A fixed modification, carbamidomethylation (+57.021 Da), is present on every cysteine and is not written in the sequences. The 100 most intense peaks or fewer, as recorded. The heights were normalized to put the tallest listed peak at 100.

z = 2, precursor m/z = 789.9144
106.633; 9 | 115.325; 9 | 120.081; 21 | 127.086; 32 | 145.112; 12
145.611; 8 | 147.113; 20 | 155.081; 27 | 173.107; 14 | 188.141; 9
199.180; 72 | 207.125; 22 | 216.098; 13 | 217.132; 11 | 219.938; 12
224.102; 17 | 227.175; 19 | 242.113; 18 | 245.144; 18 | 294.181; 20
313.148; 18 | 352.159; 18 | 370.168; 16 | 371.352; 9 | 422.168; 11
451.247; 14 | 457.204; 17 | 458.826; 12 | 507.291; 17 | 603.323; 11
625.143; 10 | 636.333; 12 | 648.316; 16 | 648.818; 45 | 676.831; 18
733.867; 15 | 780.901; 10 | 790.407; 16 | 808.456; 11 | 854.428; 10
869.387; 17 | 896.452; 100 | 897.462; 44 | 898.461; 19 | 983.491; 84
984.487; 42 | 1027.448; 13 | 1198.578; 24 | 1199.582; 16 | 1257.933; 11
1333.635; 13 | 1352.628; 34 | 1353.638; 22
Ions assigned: 147.113 y1 +K, 294.181 y2 +F, 507.291 y5 +GGV, 636.333 y6 +E, 896.452 y8 +PY, 983.491 y9 +S, 1198.578 y11 +SQ, 648.316 y12 2+ +P, 1352.628 y13 +G, 676.831 y13 2+, 227.175 b2 +IL, 199.180 a2, 780.901 p-H2O 2+, 127.086 int. GP-CO, 155.081 int. GP, 216.098 int. SQ, 224.102 int. GPS-H2O, 242.113 int. GPS, 313.148 int. PSQ, 120.081 imm(F), 897.462 y8 M+1, 898.461 y8 M+2, 984.487 y9 M+1, 1199.582 y11 M+1, 1353.638 y13 M+1
Possible peptides:
* ILGPSQSPYEGGVFK - secure, 99%
Monoisotopic mass: 1577.8090 Da | Precursor error: +3.3 ppm | Explained intensity: 65% | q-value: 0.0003 | Neutral mass: 1577.814 Da | Order not shown by the fragments: S5-Q6, P8-Y9, G11-V13

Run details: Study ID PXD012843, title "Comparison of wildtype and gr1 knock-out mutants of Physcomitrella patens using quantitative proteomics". The sample comes from Physcomitrium patens. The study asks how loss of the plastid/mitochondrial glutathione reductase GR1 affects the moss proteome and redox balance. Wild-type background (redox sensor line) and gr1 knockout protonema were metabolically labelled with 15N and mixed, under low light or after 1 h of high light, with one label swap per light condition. Recorded for this sample: material: protonema; treatment: high light; time: 1 h; mixed genotypes: wild type background (plastid roGFP2 sensor line) and gr1 knockout. Protein digestion was performed with trypsin. Acquired on Q Exactive with HCD.